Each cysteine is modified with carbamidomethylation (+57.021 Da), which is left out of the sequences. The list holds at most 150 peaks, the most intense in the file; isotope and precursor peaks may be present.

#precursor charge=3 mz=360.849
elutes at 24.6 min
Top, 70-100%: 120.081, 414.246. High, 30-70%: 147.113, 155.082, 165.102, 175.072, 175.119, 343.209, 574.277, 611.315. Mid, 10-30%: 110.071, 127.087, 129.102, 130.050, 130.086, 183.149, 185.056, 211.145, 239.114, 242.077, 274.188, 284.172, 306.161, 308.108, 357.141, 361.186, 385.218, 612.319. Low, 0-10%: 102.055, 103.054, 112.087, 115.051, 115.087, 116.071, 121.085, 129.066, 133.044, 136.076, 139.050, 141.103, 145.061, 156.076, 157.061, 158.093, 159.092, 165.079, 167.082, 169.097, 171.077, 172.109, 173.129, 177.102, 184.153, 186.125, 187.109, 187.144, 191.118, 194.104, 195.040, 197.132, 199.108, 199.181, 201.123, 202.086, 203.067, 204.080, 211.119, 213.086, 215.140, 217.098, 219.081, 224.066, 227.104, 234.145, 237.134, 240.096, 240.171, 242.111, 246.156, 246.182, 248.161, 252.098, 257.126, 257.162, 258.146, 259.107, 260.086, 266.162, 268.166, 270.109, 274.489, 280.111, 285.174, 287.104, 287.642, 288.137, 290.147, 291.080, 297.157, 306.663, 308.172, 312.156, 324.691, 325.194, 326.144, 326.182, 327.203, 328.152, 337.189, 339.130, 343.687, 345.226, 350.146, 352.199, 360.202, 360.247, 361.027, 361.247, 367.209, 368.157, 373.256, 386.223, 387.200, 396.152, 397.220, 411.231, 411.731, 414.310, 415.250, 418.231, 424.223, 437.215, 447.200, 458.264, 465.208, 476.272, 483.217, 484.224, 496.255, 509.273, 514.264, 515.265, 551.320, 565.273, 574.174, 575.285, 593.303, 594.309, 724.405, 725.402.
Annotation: 147.113 is y1 +K; 284.172 is y2 +H; 385.218 is y3 +T; 514.264 is y4 +E; 611.315 is y5 +P; 306.161 is y5++; 724.405 is y6 +L; 411.231 is y7++ +P; 274.489 is y7+++; 203.067 is b2 +DS; 260.086 is b3 +G; 357.141 is b4 +P; 129.102 is y1-H2O; 130.086 is y1-NH3; 266.162 is y2-H2O; 367.209 is y3-H2O; 496.255 is y4-H2O; 593.303 is y5-H2O; 297.157 is y5-H2O++; 185.056 is b2-H2O; 242.077 is b3-H2O; 339.130 is b4-H2O; 175.072 is a2; 268.166 is int GPL; 328.152 is int PET; 350.146 is int ETH-H2O; 368.157 is int ETH; 465.208 is int PETH; 102.055 is Imm-E; 110.071 is Imm-H; 285.174 is y2 isotope; 306.663 is y5++ isotope; 386.223 is y3 isotope; 411.731 is y7++ isotope; 515.265 is y4 isotope; 594.309 is y5-H2O isotope; 612.319 is y5 isotope; 725.402 is y6 isotope
Match: DSGPLPETHK (confidence 99%)
PTMs: none
Protein: Neurosecretory protein VGF (VGF, O15240)
Taxon: Homo sapiens
Precursor neutral mass: 1079.525 Da
Cleavage: one end was not made by the enzyme
Order taken from the database: D1-S2

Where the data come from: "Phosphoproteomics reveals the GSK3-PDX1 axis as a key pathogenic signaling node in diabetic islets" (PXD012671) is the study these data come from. Organisms in this study: Homo sapiens and Mus musculus. Conditions of this sample: material: pancreatic islets. The digestion used trypsin. Measured on Q Exactive (HCD).